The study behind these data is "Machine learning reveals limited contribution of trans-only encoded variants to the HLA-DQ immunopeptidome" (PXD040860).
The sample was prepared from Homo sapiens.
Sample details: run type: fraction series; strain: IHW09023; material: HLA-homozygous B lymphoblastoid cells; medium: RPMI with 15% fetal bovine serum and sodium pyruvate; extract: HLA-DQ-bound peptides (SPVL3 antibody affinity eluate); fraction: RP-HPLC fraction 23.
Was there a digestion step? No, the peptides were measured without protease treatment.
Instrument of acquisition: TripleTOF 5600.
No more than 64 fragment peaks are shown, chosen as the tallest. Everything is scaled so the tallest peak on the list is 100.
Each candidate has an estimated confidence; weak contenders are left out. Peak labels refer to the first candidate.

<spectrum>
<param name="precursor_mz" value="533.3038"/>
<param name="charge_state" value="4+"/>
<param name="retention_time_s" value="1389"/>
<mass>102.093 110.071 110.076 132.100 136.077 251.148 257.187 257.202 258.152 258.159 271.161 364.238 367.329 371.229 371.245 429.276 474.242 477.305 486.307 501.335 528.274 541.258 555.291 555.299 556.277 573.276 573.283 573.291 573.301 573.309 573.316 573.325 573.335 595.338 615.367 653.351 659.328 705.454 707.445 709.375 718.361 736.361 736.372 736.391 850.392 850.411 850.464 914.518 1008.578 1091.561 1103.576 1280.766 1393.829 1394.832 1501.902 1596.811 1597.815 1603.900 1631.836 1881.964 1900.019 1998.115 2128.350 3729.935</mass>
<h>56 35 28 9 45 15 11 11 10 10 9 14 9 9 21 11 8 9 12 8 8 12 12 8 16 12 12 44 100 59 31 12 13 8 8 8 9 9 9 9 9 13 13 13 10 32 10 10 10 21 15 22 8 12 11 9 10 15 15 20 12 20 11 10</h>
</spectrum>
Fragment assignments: 573.301 is b5, 136.077 is imm. Y, 110.071 is imm. H, 850.411 is b7, 1280.766 is y11, 371.245 is b3, 1091.561 is b9, 1881.964 is b16-H2O, 556.277 is b5-NH3, 1631.836 is b14-H2O, 364.238 is int LHL, 736.361 is b6, 1900.019 is b16, 555.291 is b5-H2O, 1394.832 is y12, 258.159 is b2, 709.375 is b12-H2O^2, 132.100 is y1, 718.361 is b12^2
Peptide call: RTLSDYNIQKESTLHLVL [near certain]
Modified residues: none
Molecular formula: C94H156N26O30
Monoisotopic mass: 2129.1481 Da
Error: +17.8 ppm
Share of listed intensity explained: 40%
Residues whose order the peaks leave open: R1-T2, S4-D5, I8-Q9, K10-S12, T13-L16